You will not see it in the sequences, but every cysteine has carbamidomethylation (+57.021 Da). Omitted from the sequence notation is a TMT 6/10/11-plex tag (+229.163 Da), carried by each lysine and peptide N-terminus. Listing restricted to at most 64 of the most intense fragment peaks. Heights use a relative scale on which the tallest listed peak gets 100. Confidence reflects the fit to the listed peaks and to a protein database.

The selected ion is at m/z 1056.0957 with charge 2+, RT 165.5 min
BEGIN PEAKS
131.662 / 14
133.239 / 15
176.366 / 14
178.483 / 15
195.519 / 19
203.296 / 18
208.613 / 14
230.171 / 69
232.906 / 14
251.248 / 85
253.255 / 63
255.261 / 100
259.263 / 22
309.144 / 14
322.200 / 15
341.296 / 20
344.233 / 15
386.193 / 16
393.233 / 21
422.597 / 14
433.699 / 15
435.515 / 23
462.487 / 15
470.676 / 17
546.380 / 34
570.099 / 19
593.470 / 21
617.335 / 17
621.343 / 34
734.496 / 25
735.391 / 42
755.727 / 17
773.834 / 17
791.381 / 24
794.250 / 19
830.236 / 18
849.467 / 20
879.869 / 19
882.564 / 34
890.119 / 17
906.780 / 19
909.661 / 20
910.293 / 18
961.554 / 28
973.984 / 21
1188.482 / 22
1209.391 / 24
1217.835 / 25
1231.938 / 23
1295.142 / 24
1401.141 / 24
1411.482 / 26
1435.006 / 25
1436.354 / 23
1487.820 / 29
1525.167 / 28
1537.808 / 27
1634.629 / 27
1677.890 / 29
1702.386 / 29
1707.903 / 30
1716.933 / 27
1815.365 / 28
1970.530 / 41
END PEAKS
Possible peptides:
  YLDNLIAPYTGDGIK, probability 0.90
Modified residues: only the fixed ones
Elemental formula: C92[13C]8H157N19[15N]2O28
Calculated monoisotopic mass: 2110.1716 Da
Precursor mass error: +2.5 ppm
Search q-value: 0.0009
From protein: Peptidase S9 prolyl oligopeptidase catalytic domain-containing protein (MGAL_10B015436, A0A8B6CZV8)
Species: Mytilus galloprovincialis
Neutral mass: 2110.177 Da
Residues whose order the peaks leave open: L2-D3, A7-D12, G13-K15
Ions assigned: 230.17 whole tag; 393.23 b1; 546.38 y3; 621.34 b3; 735.39 b4; 961.55 b6

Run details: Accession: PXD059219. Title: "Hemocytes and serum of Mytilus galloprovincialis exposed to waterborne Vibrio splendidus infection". Sample from Mytilus galloprovincialis. Recorded for this sample: run type: fraction series; material: hemocytes; tmt mix: 5 control and 5 Vibrio splendidus infected pools; fraction: high pH fraction 6. The protein sample was treated with trypsin for digestion. Instrument = LTQ Orbitrap Elite.